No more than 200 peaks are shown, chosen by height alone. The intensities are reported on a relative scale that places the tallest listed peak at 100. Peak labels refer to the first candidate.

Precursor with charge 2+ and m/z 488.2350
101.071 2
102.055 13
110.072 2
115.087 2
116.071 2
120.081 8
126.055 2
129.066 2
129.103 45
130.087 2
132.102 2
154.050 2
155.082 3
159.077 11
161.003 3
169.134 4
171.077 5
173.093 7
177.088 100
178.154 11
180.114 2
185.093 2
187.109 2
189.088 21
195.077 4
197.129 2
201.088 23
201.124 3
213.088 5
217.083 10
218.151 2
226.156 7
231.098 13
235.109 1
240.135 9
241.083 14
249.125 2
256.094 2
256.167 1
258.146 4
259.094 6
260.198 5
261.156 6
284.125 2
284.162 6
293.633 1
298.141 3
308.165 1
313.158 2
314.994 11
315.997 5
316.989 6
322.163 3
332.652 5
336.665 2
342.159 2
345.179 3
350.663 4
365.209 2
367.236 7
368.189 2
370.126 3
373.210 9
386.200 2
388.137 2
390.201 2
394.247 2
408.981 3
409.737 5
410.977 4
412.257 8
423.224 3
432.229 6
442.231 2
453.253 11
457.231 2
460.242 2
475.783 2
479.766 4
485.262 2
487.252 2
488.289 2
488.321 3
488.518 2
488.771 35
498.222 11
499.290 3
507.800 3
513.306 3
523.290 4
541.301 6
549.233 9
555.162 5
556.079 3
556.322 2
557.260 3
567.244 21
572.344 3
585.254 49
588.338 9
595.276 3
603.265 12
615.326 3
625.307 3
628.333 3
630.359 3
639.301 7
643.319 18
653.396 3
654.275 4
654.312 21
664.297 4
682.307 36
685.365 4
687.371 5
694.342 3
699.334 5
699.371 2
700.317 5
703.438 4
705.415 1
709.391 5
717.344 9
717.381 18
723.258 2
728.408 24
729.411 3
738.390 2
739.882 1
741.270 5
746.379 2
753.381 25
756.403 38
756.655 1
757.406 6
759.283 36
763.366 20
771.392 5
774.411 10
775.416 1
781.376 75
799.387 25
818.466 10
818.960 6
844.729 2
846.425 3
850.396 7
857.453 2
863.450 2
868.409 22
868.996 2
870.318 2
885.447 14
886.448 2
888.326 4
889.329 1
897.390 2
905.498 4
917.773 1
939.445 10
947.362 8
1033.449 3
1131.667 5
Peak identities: 177.088 (y2); 373.210 (y4); 460.242 (y5); 588.338 (y6); 717.381 (y7); 846.425 (y8); 259.094 (b2); 388.137 (b3); 603.265 (b5); 700.317 (b6); 350.663 (b6^2+); 799.387 (b7); 159.077 (y2-18); 258.146 (y3-18); 442.231 (y5-18); 699.371 (y7-18); 241.083 (b2-18); 370.126 (b3-18); 498.222 (b4-18); 585.254 (b5-18); 682.307 (b6-18); 781.376 (b7-18); 868.409 (b8-18); 102.055 (a1); 231.098 (a2); 771.392 (a7); 169.134 (internal PV-28); 185.093 (internal SP); 187.109 (internal VS); 197.129 (internal PV); 284.162 (internal SPV); 345.179 (internal EKS); 412.257 (internal KSPV)
Leading candidate: EEEKSPVSA
Match confidence: secure
Formula: C40H66N10O18; Calculated mass: 974.4557 Da; Precursor mass error: -0.2 ppm; Share of listed intensity explained: 38%; From protein: Krueppel-like factor 10 (KLF10, Q13118); Position in protein: 136-144; Organism: Homo sapiens; Precursor neutral mass: 974.455 Da

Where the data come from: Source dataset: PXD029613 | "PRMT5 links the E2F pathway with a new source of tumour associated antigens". This sample is of Homo sapiens origin. Recorded for this sample: strain: HCT116; material: colon cancer cells. The experiment did not involve protease digestion of the sample. Instrument = Orbitrap Fusion Lumos.